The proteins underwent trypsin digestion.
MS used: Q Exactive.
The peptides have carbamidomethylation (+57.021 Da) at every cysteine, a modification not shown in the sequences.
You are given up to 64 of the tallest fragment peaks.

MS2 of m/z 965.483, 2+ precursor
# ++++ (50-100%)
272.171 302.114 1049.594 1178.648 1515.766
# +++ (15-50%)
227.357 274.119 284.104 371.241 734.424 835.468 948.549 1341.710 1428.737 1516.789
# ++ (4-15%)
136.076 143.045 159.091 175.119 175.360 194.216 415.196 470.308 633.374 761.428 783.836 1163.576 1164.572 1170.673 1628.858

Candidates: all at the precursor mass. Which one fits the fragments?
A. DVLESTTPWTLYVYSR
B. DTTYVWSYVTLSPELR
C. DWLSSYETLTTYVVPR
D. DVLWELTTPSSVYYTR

DWLSSYETLTTYVVPR, option C.

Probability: 0.99
Labelled peaks: 136.076 Y immonium | 159.091 W immonium | 175.119 y1 | 272.171 y2 | 274.119 a2 | 284.104 b2-18 | 302.114 b2 | 371.241 y3 | 415.196 b3 | 470.308 y4 | 633.374 y5 | 734.424 y6 | 835.468 y7 | 948.549 y8 | 1049.594 y9 | 1178.648 y10 | 1341.710 y11 | 1428.737 y12 | 1515.766 y13 | 1628.858 y14